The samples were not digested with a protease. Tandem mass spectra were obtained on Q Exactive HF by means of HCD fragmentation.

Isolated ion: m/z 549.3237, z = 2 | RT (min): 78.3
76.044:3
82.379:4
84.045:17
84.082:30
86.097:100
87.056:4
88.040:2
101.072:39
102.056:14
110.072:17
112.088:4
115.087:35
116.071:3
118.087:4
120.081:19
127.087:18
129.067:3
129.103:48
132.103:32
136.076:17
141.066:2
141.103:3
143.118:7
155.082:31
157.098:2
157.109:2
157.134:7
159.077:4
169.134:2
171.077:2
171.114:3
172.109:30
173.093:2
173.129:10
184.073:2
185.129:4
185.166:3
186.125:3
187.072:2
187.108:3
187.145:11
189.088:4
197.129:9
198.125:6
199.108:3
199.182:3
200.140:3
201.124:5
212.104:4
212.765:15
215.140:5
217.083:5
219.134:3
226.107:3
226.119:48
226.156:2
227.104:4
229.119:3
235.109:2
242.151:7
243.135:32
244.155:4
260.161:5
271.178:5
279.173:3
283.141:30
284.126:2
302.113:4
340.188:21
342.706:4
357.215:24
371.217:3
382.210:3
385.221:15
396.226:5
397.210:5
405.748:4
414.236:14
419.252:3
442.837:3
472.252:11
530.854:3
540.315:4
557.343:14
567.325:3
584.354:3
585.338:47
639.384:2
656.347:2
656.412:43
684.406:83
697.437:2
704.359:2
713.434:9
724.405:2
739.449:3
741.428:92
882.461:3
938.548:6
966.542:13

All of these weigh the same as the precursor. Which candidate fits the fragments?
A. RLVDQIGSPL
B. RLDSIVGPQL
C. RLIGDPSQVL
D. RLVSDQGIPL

B fits best.

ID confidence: firm, 99%
Fragment assignments:
132.103  y1
260.161  y2
357.215  y3
414.236  y4
385.221  b3
472.252  b4
585.338  b5
684.406  b6
342.706  b6^2
741.428  b7
371.217  b7^2
966.542  b9
242.151  y2-H2O
243.135  y2-NH3
340.188  y3-NH3
396.226  y4-H2O
397.210  y4-NH3
567.325  b5-H2O
724.405  b7-NH3
557.343  a5
656.412  a6
713.434  a7
938.548  a9
540.315  precursor-H2O^2
127.087  internal GP-CO
129.103  internal VG-CO
155.082  internal GP
157.098  internal VG
173.129  internal SI-CO
198.125  internal PQ-CO
201.124  internal SI
226.119  internal PQ
229.119  internal LD
283.141  internal GPQ
382.210  internal VGPQ
84.045  immonium Q-NH3
86.097  immonium L/I
88.040  immonium D
101.072  immonium Q
112.088  immonium R-NH3